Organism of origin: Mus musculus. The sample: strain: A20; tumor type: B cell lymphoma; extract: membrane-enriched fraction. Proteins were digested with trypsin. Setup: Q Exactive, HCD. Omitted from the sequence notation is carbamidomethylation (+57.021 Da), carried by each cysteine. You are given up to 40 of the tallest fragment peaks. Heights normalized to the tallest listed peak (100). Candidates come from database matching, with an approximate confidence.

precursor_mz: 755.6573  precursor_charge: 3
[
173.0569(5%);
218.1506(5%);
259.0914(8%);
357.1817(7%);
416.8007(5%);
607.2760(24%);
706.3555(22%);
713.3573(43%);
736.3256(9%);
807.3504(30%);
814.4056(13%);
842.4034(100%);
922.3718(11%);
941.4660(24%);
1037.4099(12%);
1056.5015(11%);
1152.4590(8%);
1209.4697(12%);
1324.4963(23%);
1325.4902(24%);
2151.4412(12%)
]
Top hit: LERENAEVDGDDDAEEMEAK
Est. probability: 99%
Next best: nothing close
Mods: none; Molecular formula: C89H141N25O42S; Theoretical neutral mass: 2263.9387 Da; Mass error: +5.0 ppm; Bonds covered: 11 of 19; Organism: Mus musculus; Measured neutral mass: 2263.950 Da
Ions assigned:
y2+: 218.15
y5+: 607.28
y6+: 736.33
y7+: 807.35
y8+: 922.37
y9+: 1037.41
y10+: 1152.46
y11+: 1209.47
y12+: 1324.50
b6+: 713.36
b6++: 357.18
b7+: 842.40
b8+: 941.47
b9+: 1056.50
a7+: 814.41
int DG: 173.06
int EE: 259.09
y12+ isotope: 1325.49